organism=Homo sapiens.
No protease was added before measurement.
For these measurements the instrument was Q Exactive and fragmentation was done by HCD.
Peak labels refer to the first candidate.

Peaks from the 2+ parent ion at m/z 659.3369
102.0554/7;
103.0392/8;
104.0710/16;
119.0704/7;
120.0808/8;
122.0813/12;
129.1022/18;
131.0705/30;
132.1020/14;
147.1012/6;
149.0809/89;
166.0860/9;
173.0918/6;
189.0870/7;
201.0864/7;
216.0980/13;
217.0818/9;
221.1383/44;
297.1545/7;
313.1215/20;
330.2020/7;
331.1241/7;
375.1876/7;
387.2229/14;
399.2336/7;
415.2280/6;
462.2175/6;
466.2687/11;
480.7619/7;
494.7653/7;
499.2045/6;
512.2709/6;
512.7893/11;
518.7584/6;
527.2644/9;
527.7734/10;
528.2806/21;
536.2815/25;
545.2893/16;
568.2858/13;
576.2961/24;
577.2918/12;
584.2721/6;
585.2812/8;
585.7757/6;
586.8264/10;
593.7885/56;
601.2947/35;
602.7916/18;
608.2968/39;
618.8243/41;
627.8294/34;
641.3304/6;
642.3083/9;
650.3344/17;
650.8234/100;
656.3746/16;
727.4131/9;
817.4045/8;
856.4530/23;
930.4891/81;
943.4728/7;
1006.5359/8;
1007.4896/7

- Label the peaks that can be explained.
  132.10 -> y1+ +L, 375.19 -> y3+ +QD, 462.22 -> y4+ +S, 399.23 -> b3+ +REL, 528.28 -> b4+ +E, 656.37 -> b5+ +K, 727.41 -> b6+ +A, 856.45 -> b7+ +E, 943.47 -> b8+ +S, 536.28 -> b9++ +Q, 593.79 -> b10++ +D, 527.26 -> b9-H2O++, 585.28 -> b10-NH3++, 650.33 -> precursor-H2O++, 650.82 -> precursor-NH3++, 331.12 -> SQD internal, 102.06 -> immonium E

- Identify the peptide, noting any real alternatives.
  {"RELEKAESQDL": "99%"}

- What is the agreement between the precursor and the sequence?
  We calculate m/z 659.3359, so the error is +1.5 ppm.